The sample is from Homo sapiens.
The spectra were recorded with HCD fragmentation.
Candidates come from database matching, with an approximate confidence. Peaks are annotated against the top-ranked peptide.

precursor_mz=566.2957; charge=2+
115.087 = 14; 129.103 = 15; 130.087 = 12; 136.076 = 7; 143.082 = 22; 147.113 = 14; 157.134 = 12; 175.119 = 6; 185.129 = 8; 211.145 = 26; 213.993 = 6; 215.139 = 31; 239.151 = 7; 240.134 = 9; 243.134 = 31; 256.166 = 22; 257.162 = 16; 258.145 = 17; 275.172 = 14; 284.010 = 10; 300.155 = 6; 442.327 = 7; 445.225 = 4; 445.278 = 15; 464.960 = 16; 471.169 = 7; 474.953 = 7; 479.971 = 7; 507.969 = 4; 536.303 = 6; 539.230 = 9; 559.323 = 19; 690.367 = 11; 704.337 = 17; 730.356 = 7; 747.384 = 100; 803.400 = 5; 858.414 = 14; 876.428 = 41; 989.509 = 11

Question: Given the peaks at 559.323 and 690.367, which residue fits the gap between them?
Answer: The spacing of 131.044 matches methionine (M), whose residue mass is 131.040.

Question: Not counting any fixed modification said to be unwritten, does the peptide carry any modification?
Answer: No, none to report.

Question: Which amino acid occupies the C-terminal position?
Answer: K, lysine.

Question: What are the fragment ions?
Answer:
a(2)	115.087
y(1)-H2O	129.103
y(1)-NH3	130.087
b(2)	143.082
y(1)	147.113
internal-AL-CO	157.134
internal-AL	185.129
internal-LE-CO	215.139
internal-LE	243.134
b(3)	256.166
y(2)-H2O	257.162
y(2)-NH3	258.145
y(2)	275.172
internal-LEG	300.155
y(4)	445.278
y(5)	559.323
y(6)	690.367
y(7)-NH3	730.356
y(7)	747.384
y(8)-H2O	858.414
y(8)	876.428
y(9)	989.509

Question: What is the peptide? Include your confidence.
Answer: AALEGMNGIQK (prob. 0.99)

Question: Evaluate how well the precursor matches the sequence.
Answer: The computed m/z is 566.2950; the error is therefore +1.3 ppm.

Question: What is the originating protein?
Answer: E3 ubiquitin-protein ligase HUWE1 (HUWE1, Q7Z6Z7), residues 4312 to 4322.